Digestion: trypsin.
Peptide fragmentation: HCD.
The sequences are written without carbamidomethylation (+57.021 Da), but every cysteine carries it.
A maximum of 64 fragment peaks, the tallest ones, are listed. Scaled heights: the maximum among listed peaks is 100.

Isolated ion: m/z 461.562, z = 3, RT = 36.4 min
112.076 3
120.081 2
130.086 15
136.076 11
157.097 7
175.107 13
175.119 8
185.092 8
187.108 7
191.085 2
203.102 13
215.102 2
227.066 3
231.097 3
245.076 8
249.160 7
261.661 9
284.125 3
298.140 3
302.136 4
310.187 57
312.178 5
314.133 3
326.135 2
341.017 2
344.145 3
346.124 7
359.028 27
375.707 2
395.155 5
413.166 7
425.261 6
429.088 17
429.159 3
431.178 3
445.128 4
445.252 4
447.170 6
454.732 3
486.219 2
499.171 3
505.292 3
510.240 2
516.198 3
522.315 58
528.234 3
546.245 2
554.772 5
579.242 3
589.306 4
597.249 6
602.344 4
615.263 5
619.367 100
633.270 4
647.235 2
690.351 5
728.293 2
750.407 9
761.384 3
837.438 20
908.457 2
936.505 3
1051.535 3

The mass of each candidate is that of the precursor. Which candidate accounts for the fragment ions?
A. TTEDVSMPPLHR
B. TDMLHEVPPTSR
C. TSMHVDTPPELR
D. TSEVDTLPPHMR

The answer is A, TTEDVSMPPLHR. Count of matched b and y ions: 16 for A, 1 for B, 1 for C and 4 for D.

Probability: 0.99
Annotated peaks: 619.367 is y5, 522.315 is y4, 310.187 is y5^2+, 837.438 is y7, 203.102 is b2, 175.107 is a2, 261.661 is y4^2+, 750.407 is y6, 185.092 is b2-H2O, 175.119 is y1, 245.076 is int. ED, 346.124 is int. TED, 187.108 is int. VS, 425.261 is y3, 447.170 is b4, 312.178 is y2, 615.263 is b6-H2O, 445.252 is int. PPLH, 602.344 is y5-NH3, 302.136 is int. DVS, 633.270 is b6, 431.178 is int. EDVS, 284.125 is int. DVS-H2O, 231.097 is int. TE, 505.292 is y4-NH3, 429.159 is b4-H2O, 936.505 is y8, 344.145 is int. EDV, 528.234 is b5-H2O, 227.066 is int. ED-H2O, 1051.535 is y9, 314.133 is b3-H2O, 326.135 is int. EDV-H2O, 375.707 is y6^2+, 215.102 is int. DV, 546.245 is b5